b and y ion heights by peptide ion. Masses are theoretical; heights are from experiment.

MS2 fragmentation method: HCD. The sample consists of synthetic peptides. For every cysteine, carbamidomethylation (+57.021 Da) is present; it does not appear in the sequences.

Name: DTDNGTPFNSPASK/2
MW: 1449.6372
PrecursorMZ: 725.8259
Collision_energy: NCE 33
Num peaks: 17
147.113 126 y1
217.082 121 b2
234.145 99 y2
305.182 26 y3
332.109 35 b3
402.235 372 y4
424.219 50 y8++
489.267 131 y5
503.173 54 b5
603.310 116 y6
604.221 45 b6
750.378 70 y7
847.431 999 y8
948.479 59 y9
1005.500 96 y10
1119.543 32 y11
1234.570 24 y12

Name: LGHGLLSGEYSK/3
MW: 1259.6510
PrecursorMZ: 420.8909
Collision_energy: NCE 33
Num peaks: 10
147.113 999 y1
234.145 775 y2
308.172 223 b3
365.193 483 b4
397.208 415 y3
478.277 669 b5
526.251 190 y4
583.272 527 y5
670.304 387 y6
678.393 368 b7

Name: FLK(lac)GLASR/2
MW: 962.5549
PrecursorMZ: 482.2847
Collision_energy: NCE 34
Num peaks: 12
175.119 394 y1
261.160 66 b2
262.151 38 y2
333.188 105 y3
352.208 82 y6++
408.751 45 y7++
446.272 77 y4
461.276 74 b3
503.294 828 y5
518.297 12 b4
703.410 999 y6
816.494 145 y7

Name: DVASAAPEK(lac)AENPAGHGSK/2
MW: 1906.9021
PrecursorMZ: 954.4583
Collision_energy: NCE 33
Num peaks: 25
147.113 36 y1
215.103 329 b2
234.145 28 y2
286.140 262 b3
291.166 88 y3
373.172 94 b4
428.225 123 y4
444.209 93 b5
485.247 135 y5
515.246 93 b6
556.284 36 y6
584.291 53 y11++
653.337 475 y7
697.339 408 y13++
732.857 70 y14++
741.341 105 b8
767.379 187 y8
768.376 60 y15++
896.422 147 y9
967.459 250 y10
1167.575 168 y11
1296.618 61 y12
1393.671 999 y13
1464.708 177 y14
1535.745 61 y15

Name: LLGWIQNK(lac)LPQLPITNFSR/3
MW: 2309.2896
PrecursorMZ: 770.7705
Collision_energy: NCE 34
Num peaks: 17
175.119 85 y1
227.175 53 b2
284.197 27 b3
417.727 125 y7++
470.276 33 b4
513.293 56 b8++
523.262 40 y4
583.360 35 b5
586.825 23 y10++
624.310 150 y5
737.394 68 y6
834.447 999 y7
947.531 153 y8
1025.578 103 b8
1075.589 33 y9
1138.662 66 b9
1172.642 442 y10

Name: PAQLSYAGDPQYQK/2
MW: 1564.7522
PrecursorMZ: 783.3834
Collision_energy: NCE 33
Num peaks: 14
147.113 109 y1
169.097 160 b2
275.171 90 y2
297.156 799 b3
410.240 134 b4
438.235 173 y3
497.272 42 b5
663.346 999 y5
835.394 166 y7
903.421 81 b9
906.432 170 y8
1069.495 191 y9
1156.527 309 y10
1269.611 146 y11

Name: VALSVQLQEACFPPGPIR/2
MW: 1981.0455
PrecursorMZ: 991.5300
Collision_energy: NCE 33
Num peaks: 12
171.113 414 b2
175.119 999 y1
284.197 148 b3
371.229 122 b4
470.297 276 b5
636.383 591 y6
943.482 216 y8
1014.519 187 y9
1143.562 208 y10
1271.620 192 y11
1346.677 165 b12
1384.704 184 y12

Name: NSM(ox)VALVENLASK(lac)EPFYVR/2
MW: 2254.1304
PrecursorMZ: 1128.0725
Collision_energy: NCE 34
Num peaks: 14
175.119 999 y1
202.082 106 b2
681.372 629 y5
810.414 237 y6
868.965 167 y14++
1010.531 134 y7
1097.563 289 y8
1168.600 534 y9
1281.684 174 y10
1395.727 249 y11
1524.769 654 y12
1623.838 299 y13
1736.922 176 y14
1807.959 271 y15

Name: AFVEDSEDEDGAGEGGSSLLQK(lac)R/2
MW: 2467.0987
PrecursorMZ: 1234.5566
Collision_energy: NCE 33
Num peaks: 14
175.119 378 y1
219.113 999 b2
318.181 304 b3
375.235 379 y2
503.294 601 y3
616.378 356 y4
816.494 169 y6
903.526 111 y7
960.547 210 y8
1017.569 745 y9
1203.633 506 y11
1274.670 153 y12
1331.691 686 y13
1446.718 204 y14

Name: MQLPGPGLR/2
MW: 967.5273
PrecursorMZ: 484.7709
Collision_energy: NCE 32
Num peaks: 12
175.119 352 y1
260.106 846 b2
288.203 33 y2
298.679 135 y6++
345.224 24 y3
373.190 136 b3
442.277 82 y4
499.299 92 y5
596.352 999 y6
624.317 48 b6
709.436 262 y7
837.494 41 y8